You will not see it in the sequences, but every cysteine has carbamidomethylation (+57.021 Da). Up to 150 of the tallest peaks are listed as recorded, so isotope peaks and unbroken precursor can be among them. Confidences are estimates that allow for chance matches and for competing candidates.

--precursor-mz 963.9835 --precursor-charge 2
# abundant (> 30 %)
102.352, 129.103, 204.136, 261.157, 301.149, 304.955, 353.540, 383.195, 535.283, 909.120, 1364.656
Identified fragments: {"204.14": "y2 +GK", "261.16": "y3 +G", "301.15": "b3 +KGD", "129.10": "y1-H2O", "383.20": "b4-NH3"}
Peptide: KGDVYPIGDGFALDFAGGK
Assignment confidence: 0.60
Precursor neutral mass: 1925.952 Da

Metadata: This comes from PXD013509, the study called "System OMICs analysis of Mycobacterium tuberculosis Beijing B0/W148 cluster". Species of origin: Mycobacterium tuberculosis. Conditions of this sample: material: cells; medium: Middlebrook 7H9 with OADC; extract: whole-cell lysate, in-gel trypsin digest. Proteolytic enzyme: trypsin. The peptides were measured on Q Exactive.